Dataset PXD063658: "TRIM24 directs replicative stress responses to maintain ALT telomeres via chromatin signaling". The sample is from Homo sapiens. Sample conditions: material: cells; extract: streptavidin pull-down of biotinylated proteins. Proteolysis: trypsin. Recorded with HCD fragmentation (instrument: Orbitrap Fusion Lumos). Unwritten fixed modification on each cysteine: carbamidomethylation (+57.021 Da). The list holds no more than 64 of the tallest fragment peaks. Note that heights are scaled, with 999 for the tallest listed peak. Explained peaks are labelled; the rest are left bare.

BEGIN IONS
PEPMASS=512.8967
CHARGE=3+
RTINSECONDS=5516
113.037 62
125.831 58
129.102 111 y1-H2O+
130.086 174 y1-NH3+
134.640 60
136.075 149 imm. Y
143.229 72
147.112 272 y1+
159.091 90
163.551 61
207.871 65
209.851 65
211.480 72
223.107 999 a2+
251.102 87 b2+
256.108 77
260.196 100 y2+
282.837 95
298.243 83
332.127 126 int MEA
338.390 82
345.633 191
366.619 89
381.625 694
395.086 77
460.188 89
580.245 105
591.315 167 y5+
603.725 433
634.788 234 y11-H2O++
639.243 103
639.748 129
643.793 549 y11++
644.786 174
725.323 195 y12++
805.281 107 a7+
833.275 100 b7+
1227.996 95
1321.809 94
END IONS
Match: SYLNMDAIMEAIK + a calcium ion in place of two protons (+37.947 Da) (site open) - fairly high
Source protein: Propionyl-CoA carboxylase alpha chain, mitochondrial (PCCA, P05165) | Position in protein: 120-132 | Organism: Homo sapiens | Measured neutral mass: 1535.668 Da